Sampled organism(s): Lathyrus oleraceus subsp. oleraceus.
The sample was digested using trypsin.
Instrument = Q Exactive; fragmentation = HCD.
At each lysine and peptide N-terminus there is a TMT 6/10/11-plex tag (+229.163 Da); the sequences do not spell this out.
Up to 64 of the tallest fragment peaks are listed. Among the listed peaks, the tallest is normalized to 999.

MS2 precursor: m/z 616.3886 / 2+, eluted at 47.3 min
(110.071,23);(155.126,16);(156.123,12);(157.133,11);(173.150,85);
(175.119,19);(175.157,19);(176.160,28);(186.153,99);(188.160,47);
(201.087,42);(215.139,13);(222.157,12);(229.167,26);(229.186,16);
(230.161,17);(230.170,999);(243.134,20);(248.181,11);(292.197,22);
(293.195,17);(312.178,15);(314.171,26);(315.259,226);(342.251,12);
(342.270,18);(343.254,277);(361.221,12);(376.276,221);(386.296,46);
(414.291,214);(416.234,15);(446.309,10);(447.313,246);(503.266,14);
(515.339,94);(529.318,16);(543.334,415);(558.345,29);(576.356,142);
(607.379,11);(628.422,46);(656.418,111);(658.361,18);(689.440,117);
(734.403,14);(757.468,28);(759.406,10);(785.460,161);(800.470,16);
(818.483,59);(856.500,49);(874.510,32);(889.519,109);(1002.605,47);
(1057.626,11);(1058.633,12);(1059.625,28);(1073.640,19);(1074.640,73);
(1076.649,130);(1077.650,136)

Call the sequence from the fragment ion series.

Precursor m/z 616.3886, charge 2+, neutral mass 1230.763 Da.

y ladder, starting at 19.018 for water plus a proton, read from the C-terminus:
y1 376.276: +357.258 = K(+229.16)
y2 447.313: +71.037 = A
y3 576.356: +129.043 = E
y4 689.440: +113.084 = L/I
y5 818.483: +129.043 = E
y6 889.519: +71.036 = A
From the final y ion to the full peptide (MH+): 342.25 = L/I with the terminal +229.16

Here is the b series, read from the N-terminus and starting from a proton (1.007):
b1 343.254: +342.247 = L/I with the terminal +229.16
b2 414.291: +71.037 = A
b3 543.334: +129.043 = E
b4 656.418: +113.084 = L/I
b5 785.460: +129.042 = E
b6 856.500: +71.040 = A
Between the last b ion and the whole peptide (MH+ - H2O): 357.26 = K(+229.16)

Peptide match LAEIEAK; calc. mass 1230.759 Da. Telling L from I takes more than these masses.

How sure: 0.99
Peak assignments: 230.170 -> whole tag, 543.334 -> b3, 343.254 -> b1, 447.313 -> y2, 315.259 -> a1, 376.276 -> y1, 414.291 -> b2, 785.460 -> b5, 576.356 -> y3, 689.440 -> y4, 656.418 -> b4, 889.519 -> y6, 515.339 -> a3, 818.483 -> y5, 856.500 -> b6, 386.296 -> a2, 628.422 -> a4, 201.087 -> internal-AE, 558.345 -> y3-H2O, 757.468 -> a5, 314.171 -> internal-AEI, 243.134 -> internal-EI, 800.470 -> y5-H2O, 215.139 -> internal-EI-CO, 607.379 -> parent-H2O^2